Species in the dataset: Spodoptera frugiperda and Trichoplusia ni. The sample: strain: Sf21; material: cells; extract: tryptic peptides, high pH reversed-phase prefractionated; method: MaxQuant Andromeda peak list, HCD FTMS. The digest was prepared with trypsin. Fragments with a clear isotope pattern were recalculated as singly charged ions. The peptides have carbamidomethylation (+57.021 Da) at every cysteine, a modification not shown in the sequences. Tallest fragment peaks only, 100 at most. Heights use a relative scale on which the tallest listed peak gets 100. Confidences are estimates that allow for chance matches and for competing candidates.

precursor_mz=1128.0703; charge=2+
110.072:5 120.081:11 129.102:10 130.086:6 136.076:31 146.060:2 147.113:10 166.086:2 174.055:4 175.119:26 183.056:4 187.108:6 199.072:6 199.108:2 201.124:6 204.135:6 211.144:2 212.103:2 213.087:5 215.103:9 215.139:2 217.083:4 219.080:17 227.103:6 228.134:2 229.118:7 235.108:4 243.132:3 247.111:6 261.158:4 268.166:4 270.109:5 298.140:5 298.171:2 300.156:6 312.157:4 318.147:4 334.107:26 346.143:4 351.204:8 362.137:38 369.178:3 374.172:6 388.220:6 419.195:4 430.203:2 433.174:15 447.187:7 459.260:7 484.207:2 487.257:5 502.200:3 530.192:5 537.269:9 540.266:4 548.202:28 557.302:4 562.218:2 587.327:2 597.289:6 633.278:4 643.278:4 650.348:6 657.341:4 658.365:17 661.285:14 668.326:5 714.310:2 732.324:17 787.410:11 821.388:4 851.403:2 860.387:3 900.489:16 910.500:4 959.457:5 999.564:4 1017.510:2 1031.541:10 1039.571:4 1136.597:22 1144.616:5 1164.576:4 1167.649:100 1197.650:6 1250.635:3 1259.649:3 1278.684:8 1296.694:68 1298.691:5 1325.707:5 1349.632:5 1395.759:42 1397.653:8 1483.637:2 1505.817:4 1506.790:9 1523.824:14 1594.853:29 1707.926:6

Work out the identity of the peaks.
175.119 = y1 | 187.108 = a2 | 199.108 = internal-EP-CO | 201.124 = internal-DL-CO | 215.103 = b2 | 215.139 = internal-IE-CO | 219.080 = internal-M[Oxidation]A | 227.103 = internal-EP | 228.134 = internal-QV | 229.118 = internal-DL | 243.132 = internal-IE | 247.111 = internal-VM[Oxidation] | 268.166 = internal-PAV | 298.140 = b3-CH4SO | 300.156 = internal-ADL | 318.147 = internal-VM[Oxidation]A | 334.107 = internal-M[Oxidation]AD | 362.137 = b3 | 369.178 = b4-CH4SO | 433.174 = b4 | 459.260 = y4 | 484.207 = b5-CH4SO | 530.192 = b5-H2O | 548.202 = b5 | 587.327 = y5 | 597.289 = b6-CH4SO | 643.278 = b6-H2O | 658.365 = y6 | 661.285 = b6 | 668.326 = b7-CH4SO | 714.310 = b7-H2O | 732.324 = b7 | 787.410 = y7 | 860.387 = b8 | 900.489 = y8 | 959.457 = b9 | 999.564 = y9 | 1167.649 = y11 | 1278.684 = y12-H2O | 1296.694 = y12 | 1395.759 = y13 | 1505.817 = y14-H2O | 1506.790 = y14-NH3 | 1523.824 = y14 | 1594.853 = y15 | 1707.926 = y16

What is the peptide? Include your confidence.
DVM[Oxidation]ADLAQVEPAVIEAQNAVR
Estimated probability: 99%

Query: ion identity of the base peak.
At m/z 1167.649 the ion is y11, which denotes the last 11 residues (PAVIEAQNAVR), charge 1+.

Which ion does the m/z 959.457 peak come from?
The peak at m/z 959.457 comes from b9, that is, the first 9 residues (DVMADLAQV), charge 1+.

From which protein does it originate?
Dynein heavy chain, cytoplasmic (SFRICE_005411, A0A2H1WK37, Spodoptera frugiperda), residues 811 to 831; it is shared, with other genes numbering 2.